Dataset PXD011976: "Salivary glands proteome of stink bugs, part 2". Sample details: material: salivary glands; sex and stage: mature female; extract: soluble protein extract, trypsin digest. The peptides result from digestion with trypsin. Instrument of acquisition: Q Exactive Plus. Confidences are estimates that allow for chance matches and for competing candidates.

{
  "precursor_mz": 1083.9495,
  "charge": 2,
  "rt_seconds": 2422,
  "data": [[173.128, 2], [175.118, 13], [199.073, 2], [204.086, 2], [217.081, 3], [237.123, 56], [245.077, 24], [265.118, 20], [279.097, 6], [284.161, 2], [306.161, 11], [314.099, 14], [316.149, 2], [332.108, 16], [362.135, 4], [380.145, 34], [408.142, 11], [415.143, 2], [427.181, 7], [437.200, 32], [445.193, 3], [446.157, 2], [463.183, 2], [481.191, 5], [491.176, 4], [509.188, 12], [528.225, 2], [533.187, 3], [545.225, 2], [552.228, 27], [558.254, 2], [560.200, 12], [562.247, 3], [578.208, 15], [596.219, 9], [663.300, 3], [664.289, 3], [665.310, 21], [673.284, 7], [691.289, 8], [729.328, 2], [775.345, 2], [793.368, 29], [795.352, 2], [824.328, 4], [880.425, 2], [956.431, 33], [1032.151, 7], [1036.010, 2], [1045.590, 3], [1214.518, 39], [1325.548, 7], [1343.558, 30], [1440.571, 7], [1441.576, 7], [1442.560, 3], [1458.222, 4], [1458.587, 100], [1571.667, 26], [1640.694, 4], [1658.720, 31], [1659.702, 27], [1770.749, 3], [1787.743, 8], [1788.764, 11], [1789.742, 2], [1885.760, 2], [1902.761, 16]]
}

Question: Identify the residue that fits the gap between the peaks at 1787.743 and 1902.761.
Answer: The residue matching the gap of 115.018 is aspartate (D), residue mass 115.027.

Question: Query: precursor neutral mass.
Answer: The m/z less the proton mass (1.00728), all multiplied by 2, is 2165.884 Da.

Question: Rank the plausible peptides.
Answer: TYDESIDEEEYQLDMMR, 99%

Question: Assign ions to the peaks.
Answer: 175.12 is y1, 199.07 is ES-H2O internal, 217.08 is ES internal, 237.12 is a2, 245.08 is DE internal, 265.12 is b2, 279.10 is YD internal, 306.16 is y2, 314.10 is DES-H2O internal, 316.15 is SID internal, 332.11 is DES internal, 362.14 is b3-H2O, 380.15 is b3, 408.14 is YDE internal, 437.20 is y3, 445.19 is DESI internal, 481.19 is a4, 491.18 is b4-H2O, 509.19 is b4, 552.23 is y4, 578.21 is b5-H2O, 596.22 is b5, 665.31 is y5, 691.29 is b6-H2O, 793.37 is y6, 824.33 is b7, 956.43 is y7, 1214.52 is y9, 1325.55 is y10-H2O, 1343.56 is y10, 1440.57 is y11-H2O, 1441.58 is y11-H2O M+1, 1458.59 is y11, 1571.67 is y12, 1640.69 is y13-H2O, 1787.74 is y14, 1885.76 is y15-NH3, 1902.76 is y15

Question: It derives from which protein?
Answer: Eukaryotic translation initiation factor 3 subunit H (NEZAVI_LOCUS480, A0A9P0H0U4), residues 64 to 80.

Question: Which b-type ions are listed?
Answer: b2, b3, b4, b5 and b7.